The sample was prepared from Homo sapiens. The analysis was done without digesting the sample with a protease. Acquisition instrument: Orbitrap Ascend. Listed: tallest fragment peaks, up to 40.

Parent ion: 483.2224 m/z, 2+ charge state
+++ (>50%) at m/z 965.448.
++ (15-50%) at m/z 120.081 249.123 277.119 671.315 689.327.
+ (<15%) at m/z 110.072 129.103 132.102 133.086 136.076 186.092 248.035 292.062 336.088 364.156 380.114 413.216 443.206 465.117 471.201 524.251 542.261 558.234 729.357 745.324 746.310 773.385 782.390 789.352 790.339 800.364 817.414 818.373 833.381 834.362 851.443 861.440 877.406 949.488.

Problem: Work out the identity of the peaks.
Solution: 132.102 y1 +L, 413.216 y4 +GHS, 542.261 y5 +E, 689.327 y6 +F, 818.373 y7 +E, 277.119 b2 +FE, 524.251 y5-H2O, 671.315 y6-H2O, 800.364 y7-H2O, 249.123 a2, 471.201 FEGH internal, 110.072 imm(H), 120.081 imm(F)

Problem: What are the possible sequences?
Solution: FEFEGHSL
Match confidence: very high, 99%

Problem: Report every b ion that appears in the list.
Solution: b2.